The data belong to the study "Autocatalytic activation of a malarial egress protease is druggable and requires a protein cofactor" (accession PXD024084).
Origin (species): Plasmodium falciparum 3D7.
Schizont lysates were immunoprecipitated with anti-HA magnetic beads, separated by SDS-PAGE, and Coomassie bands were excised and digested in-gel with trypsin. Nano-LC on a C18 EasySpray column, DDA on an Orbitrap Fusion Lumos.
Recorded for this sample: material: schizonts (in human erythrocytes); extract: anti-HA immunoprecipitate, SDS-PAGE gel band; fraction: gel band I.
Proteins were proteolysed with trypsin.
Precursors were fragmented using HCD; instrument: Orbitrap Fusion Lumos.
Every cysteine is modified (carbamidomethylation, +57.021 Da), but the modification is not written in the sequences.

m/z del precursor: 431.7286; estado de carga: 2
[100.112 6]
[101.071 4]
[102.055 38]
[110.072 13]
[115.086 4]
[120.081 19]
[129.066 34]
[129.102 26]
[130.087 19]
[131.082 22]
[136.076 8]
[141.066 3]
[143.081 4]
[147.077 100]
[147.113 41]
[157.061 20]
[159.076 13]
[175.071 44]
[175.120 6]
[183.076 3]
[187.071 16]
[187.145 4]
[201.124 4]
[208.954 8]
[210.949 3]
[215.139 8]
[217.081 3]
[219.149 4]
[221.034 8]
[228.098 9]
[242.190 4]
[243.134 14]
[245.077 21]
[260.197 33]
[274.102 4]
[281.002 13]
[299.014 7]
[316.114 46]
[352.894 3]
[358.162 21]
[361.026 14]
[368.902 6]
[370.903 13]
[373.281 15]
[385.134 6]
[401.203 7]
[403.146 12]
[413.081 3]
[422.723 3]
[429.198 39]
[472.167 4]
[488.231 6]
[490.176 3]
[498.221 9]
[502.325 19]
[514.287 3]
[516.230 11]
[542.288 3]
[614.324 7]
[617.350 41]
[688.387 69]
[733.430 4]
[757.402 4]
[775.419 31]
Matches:
* SSADELIK	very strong
Mods: none
Formula: C36H63N9O15
Theoretical neutral mass: 861.4444 Da
Error: -2.0 ppm
Bond coverage: 7 of 7
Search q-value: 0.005
Source protein: Rhoptry-associated protein 2 (PF3D7_0501600, Q8I484)
Position in protein: 64-71
Observed mass: 861.443 Da
Residues the ladder does not order: none
Ions assigned:
* 147.113 = y1
* 260.197 = y2
* 373.281 = y3
* 502.325 = y4
* 617.350 = y5
* 688.387 = y6
* 775.419 = y7
* 175.071 = b2
* 490.176 = b5
* 129.102 = y1-H2O
* 130.087 = y1-NH3
* 757.402 = y7-H2O
* 157.061 = b2-H2O
* 228.098 = b3-H2O
* 472.167 = b5-H2O
* 147.077 = a2
* 422.723 = p-H2O^2
* 131.082 = internal-SA-CO
* 141.066 = internal-SA-H2O
* 159.076 = internal-SA
* 187.071 = internal-AD
* 215.139 = internal-EL-CO
* 217.081 = internal-DE-CO
* 243.134 = internal-EL
* 245.077 = internal-DE
* 274.102 = internal-SAD
* 316.114 = internal-ADE
* 358.162 = internal-DEL
* 403.146 = internal-SADE
* 429.198 = internal-ADEL
* 102.055 = imm(E)